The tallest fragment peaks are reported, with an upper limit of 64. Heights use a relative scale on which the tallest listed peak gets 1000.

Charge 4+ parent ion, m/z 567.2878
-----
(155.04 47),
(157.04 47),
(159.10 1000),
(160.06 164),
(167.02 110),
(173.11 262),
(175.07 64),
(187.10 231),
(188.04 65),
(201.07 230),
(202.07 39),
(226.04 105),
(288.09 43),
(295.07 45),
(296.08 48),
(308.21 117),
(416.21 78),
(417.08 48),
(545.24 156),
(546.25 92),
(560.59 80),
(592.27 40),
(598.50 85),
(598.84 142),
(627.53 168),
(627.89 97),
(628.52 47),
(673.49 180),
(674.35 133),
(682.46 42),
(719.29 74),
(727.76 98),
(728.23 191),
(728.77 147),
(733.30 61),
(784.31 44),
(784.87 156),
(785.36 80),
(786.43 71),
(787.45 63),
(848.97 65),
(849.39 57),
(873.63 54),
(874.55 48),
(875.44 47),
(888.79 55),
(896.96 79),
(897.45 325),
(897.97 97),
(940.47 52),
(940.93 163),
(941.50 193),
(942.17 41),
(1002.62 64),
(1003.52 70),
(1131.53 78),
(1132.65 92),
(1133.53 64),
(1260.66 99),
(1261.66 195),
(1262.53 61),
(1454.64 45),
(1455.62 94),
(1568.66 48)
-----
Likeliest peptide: SVAESPQLH[Carbamidomethyl]EEESLKEQLR (70%); alternatively SVAESPQLHE[Carbamidomethyl]EESLKEQLR (10%); alternatively SVAESPQLHEE[Carbamidomethyl]ESLKEQLR (5%)
The peaks do not settle the modification site.
Precursor neutral mass: 2265.122 Da
Fragment ions for the first candidate: 175.07 -> y1 | 288.09 -> y2 | 416.21 -> y3 | 545.24 -> y4 | 673.49 -> y5 | 873.63 -> y7 | 1002.62 -> y8 | 1131.53 -> y9 | 1260.66 -> y10 | 1454.64 -> y11 | 728.23 -> y11(2+) | 784.87 -> y12(2+) | 897.45 -> y14(2+) | 598.50 -> y14(3+) | 940.93 -> y15(2+) | 627.53 -> y15(3+) | 187.10 -> b2 | 157.04 -> y1-H2O | 682.46 -> b7-NH3 | 159.10 -> a2

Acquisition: The enzyme used for digestion was trypsin. Ion dissociation was performed by HCD. Fragment masses are of low resolution, good to about 0.5 m/z.